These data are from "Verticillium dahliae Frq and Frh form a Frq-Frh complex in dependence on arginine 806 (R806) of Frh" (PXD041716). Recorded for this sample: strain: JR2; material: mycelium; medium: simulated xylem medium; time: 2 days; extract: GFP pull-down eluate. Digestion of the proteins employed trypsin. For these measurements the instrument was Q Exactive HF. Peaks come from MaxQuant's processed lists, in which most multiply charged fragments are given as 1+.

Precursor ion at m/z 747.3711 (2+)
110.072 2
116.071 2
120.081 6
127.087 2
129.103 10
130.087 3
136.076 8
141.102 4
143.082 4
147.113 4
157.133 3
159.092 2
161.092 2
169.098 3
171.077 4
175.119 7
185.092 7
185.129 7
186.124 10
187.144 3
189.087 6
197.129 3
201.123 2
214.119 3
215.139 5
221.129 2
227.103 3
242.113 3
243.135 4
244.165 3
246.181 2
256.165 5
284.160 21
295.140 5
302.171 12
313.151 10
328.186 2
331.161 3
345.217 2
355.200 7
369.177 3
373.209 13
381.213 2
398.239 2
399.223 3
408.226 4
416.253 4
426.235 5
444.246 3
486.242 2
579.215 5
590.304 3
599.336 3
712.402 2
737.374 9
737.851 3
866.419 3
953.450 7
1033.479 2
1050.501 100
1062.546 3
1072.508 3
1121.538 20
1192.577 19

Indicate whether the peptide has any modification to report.
Nope.

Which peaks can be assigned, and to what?
175.12 -> y1 | 590.30 -> y5 | 737.37 -> y6 | 866.42 -> y7 | 953.45 -> y8 | 1050.50 -> y9 | 1121.54 -> y10 | 1192.58 -> y11 | 189.09 -> b2 | 302.17 -> b3 | 373.21 -> b4 | 444.25 -> b5 | 1033.48 -> y9-NH3 | 171.08 -> b2-H2O | 284.16 -> b3-H2O | 355.20 -> b4-H2O | 426.24 -> b5-H2O | 161.09 -> a2 | 345.22 -> a4 | 416.25 -> a5 | 141.10 -> int AP-CO | 143.08 -> int AA | 157.13 -> int IA-CO | 169.10 -> int AP | 185.09 -> int PS | 185.13 -> int IA | 187.14 -> int TI-CO | 197.13 -> int TI-H2O | 215.14 -> int TI | 256.17 -> int IAA | 120.08 -> F immonium | 159.09 -> W immonium

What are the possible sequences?
STIAAPSEFGTWAR (prob. 99%)

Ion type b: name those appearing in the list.
b2, b3, b4 and b5.

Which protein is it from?
Bud site selection protein (BJF96_g5175, A0AA45ALT4), residues 307 to 320; it is shared, with other genes numbering 1.

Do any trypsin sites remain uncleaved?
None were missed.

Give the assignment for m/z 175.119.
At m/z 175.119: y1, corresponding to the last residue (R), charge 1+.